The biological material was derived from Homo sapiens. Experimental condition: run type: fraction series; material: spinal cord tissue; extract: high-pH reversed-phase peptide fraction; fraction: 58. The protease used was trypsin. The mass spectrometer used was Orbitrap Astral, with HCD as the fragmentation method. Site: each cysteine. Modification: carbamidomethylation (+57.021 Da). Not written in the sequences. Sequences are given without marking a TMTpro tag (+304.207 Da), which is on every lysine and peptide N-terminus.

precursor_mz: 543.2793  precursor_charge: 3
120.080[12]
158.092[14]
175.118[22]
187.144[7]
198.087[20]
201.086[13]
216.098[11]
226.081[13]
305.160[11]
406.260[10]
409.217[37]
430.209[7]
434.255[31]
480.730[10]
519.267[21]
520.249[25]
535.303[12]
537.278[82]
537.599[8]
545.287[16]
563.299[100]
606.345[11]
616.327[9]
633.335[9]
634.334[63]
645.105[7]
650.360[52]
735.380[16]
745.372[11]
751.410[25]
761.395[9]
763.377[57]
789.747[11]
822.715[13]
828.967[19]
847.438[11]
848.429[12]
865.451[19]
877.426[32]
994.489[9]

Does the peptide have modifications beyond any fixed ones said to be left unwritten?
None to report.

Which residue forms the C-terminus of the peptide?
Arginine, i.e. R.

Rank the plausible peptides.
EEAENTLQSFR
Probability: 0.99

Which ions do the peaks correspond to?
175.118 y1+
409.217 y3+
537.278 y4+
650.360 y5+
751.410 y6+
865.451 y7+
994.489 y8+
434.255 b1+
563.299 b2+
634.334 b3+
763.377 b4+
877.426 b5+
158.092 y1-NH3+
305.160 y2-NH3+
519.267 y4-H2O+
520.249 y4-NH3+
633.335 y5-NH3+
847.438 y7-H2O+
848.429 y7-NH3+
545.287 b2-H2O+
616.327 b3-H2O+
745.372 b4-H2O+
406.260 a1+
535.303 a2+
606.345 a3+
735.380 a4+
537.599 prec-NH3+++
198.087 int. NT-H2O
201.086 int. EA
216.098 int. NT
120.080 Imm-F